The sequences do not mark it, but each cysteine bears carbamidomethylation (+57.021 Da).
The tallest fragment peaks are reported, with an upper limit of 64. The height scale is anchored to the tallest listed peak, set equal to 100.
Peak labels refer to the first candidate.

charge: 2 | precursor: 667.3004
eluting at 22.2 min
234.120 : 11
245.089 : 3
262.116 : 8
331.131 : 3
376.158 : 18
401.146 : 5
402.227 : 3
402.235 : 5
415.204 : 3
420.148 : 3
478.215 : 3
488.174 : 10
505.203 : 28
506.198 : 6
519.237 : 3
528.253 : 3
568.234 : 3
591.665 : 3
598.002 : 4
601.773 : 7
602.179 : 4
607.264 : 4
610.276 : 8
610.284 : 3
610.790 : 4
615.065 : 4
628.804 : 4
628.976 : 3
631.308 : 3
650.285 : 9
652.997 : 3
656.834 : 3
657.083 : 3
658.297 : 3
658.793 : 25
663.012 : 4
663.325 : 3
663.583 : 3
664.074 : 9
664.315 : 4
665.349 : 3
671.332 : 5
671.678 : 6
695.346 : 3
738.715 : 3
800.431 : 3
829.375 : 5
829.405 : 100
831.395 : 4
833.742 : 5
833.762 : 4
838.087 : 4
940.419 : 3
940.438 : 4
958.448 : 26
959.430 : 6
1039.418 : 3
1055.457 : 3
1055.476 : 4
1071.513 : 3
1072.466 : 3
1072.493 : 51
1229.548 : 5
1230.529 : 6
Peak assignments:
402.235: y4+
829.405: y8+
415.204: y8++
958.448: y9+ +E
1072.493: y10+ +N
610.284: y11++ +F
262.116: b2+ +NF
376.158: b3+ +N
505.203: b4+ +E
940.438: y9-H2O+
1055.457: y10-NH3+
601.773: y11-NH3++
245.089: b2-NH3+
488.174: b4-NH3+
234.120: a2+
658.297: precursor-H2O++
658.793: precursor-NH3++
610.790: y11++ isotope
Sequence: NFNEPNTDGPTK
Chance of being right: 0.90
Other contenders: none in contention
Modifications: none
Theoretical neutral mass: 1332.5946 Da
Explained intensity: 63%
Bond coverage: 5 of 11
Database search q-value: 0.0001

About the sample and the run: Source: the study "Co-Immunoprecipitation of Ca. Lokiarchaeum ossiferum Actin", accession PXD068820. The analysed material came from Candidatus Lokiarchaeum ossiferum. The sample: material: formaldehyde-crosslinked cell lysate; treatment: anti-Lokiactin antibody pull-down; extract: immunoprecipitation, on-bead digest. The peptides result from digestion with trypsin. The measurements were made on timsTOF HT.